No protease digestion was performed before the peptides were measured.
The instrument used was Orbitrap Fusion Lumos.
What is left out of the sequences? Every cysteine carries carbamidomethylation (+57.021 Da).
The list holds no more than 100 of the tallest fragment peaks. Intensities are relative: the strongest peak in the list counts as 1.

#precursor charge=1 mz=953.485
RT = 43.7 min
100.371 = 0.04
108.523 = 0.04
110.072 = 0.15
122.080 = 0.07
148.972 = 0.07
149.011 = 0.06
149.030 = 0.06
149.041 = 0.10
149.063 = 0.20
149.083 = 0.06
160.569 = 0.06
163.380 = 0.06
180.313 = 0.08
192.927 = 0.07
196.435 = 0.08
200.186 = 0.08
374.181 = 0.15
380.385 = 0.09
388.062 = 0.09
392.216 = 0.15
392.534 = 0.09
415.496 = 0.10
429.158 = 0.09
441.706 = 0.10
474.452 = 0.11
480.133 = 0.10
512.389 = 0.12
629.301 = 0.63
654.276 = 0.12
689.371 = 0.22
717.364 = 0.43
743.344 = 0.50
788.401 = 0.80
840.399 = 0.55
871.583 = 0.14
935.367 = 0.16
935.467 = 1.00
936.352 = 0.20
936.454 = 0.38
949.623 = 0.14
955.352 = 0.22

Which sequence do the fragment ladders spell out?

The neutral mass of the precursor (m/z 953.485, 1+) is 952.478 Da.

y-ion ladder, read starting at the C-terminus, from H2O plus a proton (19.018):
y(n) 374.181: +355.163 = unidentified residues
y(n) 629.301: +255.120 = unidentified residues
y(n) 743.344: +114.043 = N
y(n) 840.399: +97.055 = P
From the last y ion to the intact peptide (MH+): 113.09 = L/I

Take a proton (1.007) as the start and read the b series from the N-terminus:
b(n) 717.364: +716.357 = unidentified residues
b(n) 788.401: +71.037 = A
From the last b ion to the whole peptide (MH+, less water): 147.07 = F

b 717.364 plus y 374.181 differs from the neutral mass plus two protons by 137.05 = H

What the steps support is LPN[255.120 Da]HAF; they leave the rest open. L = Leu or Ile.

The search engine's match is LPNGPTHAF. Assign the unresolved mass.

255.120 = GPT (calculated 255.122)
The whole peptide comes to 952.477 Da, against 952.478 measured.

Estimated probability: 90%
Other contenders: LPNGPTAHF, 5%
Matched peaks (first sequence): 110.072 = Imm-H | 374.181 = y(3) | 629.301 = y(6) | 689.371 = a(7) | 717.364 = b(7) | 743.344 = y(7) | 788.401 = b(8) | 840.399 = y(8) | 935.467 = precursor-H2O | 936.454 = precursor-NH3